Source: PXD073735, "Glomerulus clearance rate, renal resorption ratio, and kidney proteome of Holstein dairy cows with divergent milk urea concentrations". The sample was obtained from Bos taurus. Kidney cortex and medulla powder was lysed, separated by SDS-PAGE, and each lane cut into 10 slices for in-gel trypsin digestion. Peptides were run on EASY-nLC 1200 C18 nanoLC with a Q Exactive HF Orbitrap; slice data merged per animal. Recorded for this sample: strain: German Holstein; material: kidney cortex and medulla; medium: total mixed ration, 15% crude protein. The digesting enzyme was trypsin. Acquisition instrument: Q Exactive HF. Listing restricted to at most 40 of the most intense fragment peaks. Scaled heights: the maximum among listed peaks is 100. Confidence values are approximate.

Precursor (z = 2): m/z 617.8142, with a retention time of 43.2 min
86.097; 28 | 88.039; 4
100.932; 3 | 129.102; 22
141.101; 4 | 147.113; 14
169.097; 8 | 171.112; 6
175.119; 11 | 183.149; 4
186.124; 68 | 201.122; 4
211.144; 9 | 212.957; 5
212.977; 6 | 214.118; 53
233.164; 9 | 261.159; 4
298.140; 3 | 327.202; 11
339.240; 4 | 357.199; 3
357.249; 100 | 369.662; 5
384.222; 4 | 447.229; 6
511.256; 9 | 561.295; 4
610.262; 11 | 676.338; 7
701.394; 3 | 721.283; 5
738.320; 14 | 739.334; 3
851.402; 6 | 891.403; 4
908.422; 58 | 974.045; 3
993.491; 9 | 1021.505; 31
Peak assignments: {"86.097": "imm. L/I", "171.112": "internal-IG", "175.119": "y1", "186.124": "a2", "214.118": "b2", "327.202": "b3", "369.662": "y6^2+", "384.222": "b4", "447.229": "y4", "511.256": "y9^2+", "610.262": "y5", "721.283": "y6-NH3", "738.320": "y6", "851.402": "y7", "891.403": "y8-NH3", "908.422": "y8", "1021.505": "y9"}
Assignment: NVIGLQM[Dioxidation]GTNR (confidence 90%)
Chemical formula: C49H87N17O18S
Mass error: +0.2 ppm
Intensity explained: 58%
Bond coverage: 7 of 10
Measured neutral mass: 1233.614 Da
Stretches of unproven order: N1-V2, G8-N10